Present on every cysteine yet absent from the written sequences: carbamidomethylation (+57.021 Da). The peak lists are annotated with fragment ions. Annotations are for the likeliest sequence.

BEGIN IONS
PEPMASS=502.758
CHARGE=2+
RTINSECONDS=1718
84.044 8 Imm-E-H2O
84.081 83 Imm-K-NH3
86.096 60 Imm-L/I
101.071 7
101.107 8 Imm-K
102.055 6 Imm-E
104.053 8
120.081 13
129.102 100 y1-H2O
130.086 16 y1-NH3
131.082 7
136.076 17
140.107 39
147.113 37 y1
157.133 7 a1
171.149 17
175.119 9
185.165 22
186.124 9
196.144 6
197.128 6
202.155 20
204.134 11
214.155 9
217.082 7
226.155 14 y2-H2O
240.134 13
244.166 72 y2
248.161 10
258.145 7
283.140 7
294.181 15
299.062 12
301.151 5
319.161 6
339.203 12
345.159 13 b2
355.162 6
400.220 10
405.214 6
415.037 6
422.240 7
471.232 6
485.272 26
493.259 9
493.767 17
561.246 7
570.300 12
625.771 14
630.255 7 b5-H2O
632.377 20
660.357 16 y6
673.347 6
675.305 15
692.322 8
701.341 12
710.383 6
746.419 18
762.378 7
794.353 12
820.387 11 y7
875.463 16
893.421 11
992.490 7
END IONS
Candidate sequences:
1) K(+56.03)CSESIPK | 90%
Chemical formula: C42H73N11O15S; Bonds covered: 4 of 7; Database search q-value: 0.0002; Protein match: Poly [ADP-ribose] polymerase 1 (PARP1, P09874); Organism: Homo sapiens; Neutral mass: 1003.501 Da; Residues the ladder does not order: S3-I6

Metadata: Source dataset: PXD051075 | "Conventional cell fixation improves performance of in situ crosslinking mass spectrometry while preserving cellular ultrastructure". Species listed for the study: Escherichia coli and Homo sapiens. Proteolytic enzyme: trypsin. Fragment spectra were generated by HCD and measured on Orbitrap Eclipse.